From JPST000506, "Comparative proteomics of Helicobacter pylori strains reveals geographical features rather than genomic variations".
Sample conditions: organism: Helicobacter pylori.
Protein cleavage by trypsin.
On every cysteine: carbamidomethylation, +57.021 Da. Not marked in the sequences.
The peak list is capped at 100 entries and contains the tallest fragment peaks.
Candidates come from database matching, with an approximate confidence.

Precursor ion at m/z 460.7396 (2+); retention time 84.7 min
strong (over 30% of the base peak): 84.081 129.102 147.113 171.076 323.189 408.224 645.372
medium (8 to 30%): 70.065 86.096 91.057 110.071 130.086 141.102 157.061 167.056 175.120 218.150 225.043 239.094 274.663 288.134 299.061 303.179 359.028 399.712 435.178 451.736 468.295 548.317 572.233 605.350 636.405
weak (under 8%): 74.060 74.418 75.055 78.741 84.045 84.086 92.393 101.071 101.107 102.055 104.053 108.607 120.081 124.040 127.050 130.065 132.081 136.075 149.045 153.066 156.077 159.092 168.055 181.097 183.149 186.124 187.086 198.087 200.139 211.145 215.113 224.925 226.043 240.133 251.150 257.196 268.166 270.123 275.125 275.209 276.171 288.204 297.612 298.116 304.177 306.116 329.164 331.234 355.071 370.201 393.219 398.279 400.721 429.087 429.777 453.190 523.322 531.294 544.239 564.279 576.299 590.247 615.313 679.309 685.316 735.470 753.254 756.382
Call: EWHHLAK
Chance of being right: 98%
Mods: none; Formula: C43H61N13O10; Calculated mass: 919.4664 Da; Intensity explained: 37%; Bond coverage: 5 of 6; Measured neutral mass: 919.465 Da; Order not shown by the fragments: E1-W2
Annotated peaks: 147.113 y1, 218.150 y2, 331.234 y3, 468.295 y4, 605.350 y5, 303.179 y5(2+), 453.190 b3, 590.247 b4, 129.102 y1-H2O, 130.086 y1-NH3, 200.139 y2-H2O, 298.116 b2-H2O, 435.178 b3-H2O, 572.233 b4-H2O, 685.316 b5-H2O, 102.055 a1, 288.134 a2, 451.736 parent-H2O(2+), 84.045 imm E-H2O, 84.081 imm K-NH3, 86.096 imm L/I, 101.107 imm K, 110.071 imm H, 159.092 imm W